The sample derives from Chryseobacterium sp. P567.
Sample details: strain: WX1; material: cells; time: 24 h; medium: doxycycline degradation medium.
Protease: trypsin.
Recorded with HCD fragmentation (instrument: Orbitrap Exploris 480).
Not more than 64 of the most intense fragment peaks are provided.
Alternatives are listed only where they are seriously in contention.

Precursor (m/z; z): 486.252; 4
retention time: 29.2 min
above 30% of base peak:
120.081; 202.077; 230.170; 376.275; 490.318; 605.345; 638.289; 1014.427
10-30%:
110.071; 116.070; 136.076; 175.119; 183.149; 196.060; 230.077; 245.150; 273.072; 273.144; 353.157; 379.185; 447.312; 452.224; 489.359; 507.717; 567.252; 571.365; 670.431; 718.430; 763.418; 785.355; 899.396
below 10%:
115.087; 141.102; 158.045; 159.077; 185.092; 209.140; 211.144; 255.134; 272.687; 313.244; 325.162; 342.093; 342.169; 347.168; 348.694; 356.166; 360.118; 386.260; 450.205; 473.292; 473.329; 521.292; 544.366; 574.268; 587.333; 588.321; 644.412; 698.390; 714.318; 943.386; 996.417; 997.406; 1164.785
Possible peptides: {"ASGHVDAFNDPLIDNK(tmt)": "99%"}
Calculated mass: 1940.9795 Da | Explained intensity: 58% | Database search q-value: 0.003 | Stretches of unproven order: A1-S2, G3-H4, P11-L12
Fragment assignments: immonium H = 110.071, immonium F = 120.081, b2 = 159.077, int(PL-CO) = 183.149, int(PL) = 211.144, int(ND) = 230.077, whole tag = 230.170, a4 = 325.162, b4 = 353.157, y1 = 376.275, b9(2+) = 450.205, b5 = 452.224, y2-NH3 = 473.292, y2 = 490.318, b10(2+) = 507.717, b6 = 567.252, y3-H2O = 587.333, y3-NH3 = 588.321, y3 = 605.345, b7 = 638.289, y4 = 718.430, b8 = 785.355, b9 = 899.396, b10-H2O = 996.417, b10-NH3 = 997.406, b10 = 1014.427